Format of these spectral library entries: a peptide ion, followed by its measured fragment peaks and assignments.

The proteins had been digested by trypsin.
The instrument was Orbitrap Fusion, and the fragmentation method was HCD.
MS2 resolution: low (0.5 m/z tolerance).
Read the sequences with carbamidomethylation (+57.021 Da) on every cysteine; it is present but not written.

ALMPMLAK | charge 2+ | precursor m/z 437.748
120.23 10
129.16 25 = y1-H2O
130.02 14
136.03 15
143.12 15
147.07 14 = y1
157.02 100 = a2
158.00 14
169.05 13
171.01 9
173.02 9
175.05 18
183.17 9
185.11 60 = b2
200.07 34 = y2-H2O
201.09 31
213.13 9
218.25 16 = y2
229.09 28
233.09 9
245.17 10
249.05 10
255.16 10
271.18 13
272.24 12
280.23 18
287.05 10
288.33 18 = a3
289.14 11
294.89 9
308.39 13
312.93 9
314.45 9
321.87 9
331.32 27 = y3
333.18 8
342.21 48
343.32 16
345.20 8
360.09 9
368.16 10
385.29 13
401.23 10
402.23 26
403.10 10
413.17 26 = b4
414.27 9 = b4 isotope
419.29 19
420.17 9
421.26 10
423.31 9
462.34 16 = y4
472.22 9
473.23 16
476.57 9
501.21 9
530.46 11
541.31 12
544.30 13 = b5
559.32 92 = y5
560.46 42 = y5 isotope
614.41 11
690.43 57 = y6
691.45 22 = y6 isotope
Match confidence: near certain, 99%